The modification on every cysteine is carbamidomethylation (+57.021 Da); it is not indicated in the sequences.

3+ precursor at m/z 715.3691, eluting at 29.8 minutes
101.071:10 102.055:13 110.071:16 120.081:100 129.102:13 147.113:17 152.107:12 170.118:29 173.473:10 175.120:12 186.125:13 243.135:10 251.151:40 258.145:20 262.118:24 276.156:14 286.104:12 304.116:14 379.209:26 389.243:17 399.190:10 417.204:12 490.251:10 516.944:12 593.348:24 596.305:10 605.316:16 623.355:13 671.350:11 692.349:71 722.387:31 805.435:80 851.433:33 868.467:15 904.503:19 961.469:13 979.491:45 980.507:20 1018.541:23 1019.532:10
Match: LHQK[hydroxyisobutyryl]EEQFNVLSSELEK (0.90)
Monoisotopic mass: 2143.0797 Da; Intensity explained: 79%; Backbone bonds with an ion: 14 of 16; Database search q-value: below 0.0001; Source protein: CAP-Gly domain-containing linker protein 1 (Clip1, Q922J3); Position in protein: 834-850; Species: Mus musculus; Residues whose order the peaks leave open: L1-H2, S13-E14
Annotation: immonium F = 120.081, y7 = 805.435, y6 = 692.349, b7 = 979.491, b2 = 251.151, b6 = 851.433, b5 = 722.387, b3 = 379.209, b4 = 593.348, internal FN = 262.118, y9 = 1018.541, y2-H2O = 258.145, y8 = 904.503, y1 = 147.113, y3 = 389.243, immonium H = 110.071, y5 = 605.316, internal SSE = 304.116, y2 = 276.156, immonium E = 102.055, b7-H2O = 961.469, y1-H2O = 129.102, internal SSE-H2O = 286.104, immonium Q = 101.071, b7++ = 490.251, internal EL = 243.135

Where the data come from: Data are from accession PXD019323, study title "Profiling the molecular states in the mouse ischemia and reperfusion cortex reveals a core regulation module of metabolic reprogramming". The sample comes from Mus musculus. The sample was digested using trypsin. The spectra come from Q Exactive Plus, and fragmentation was by HCD.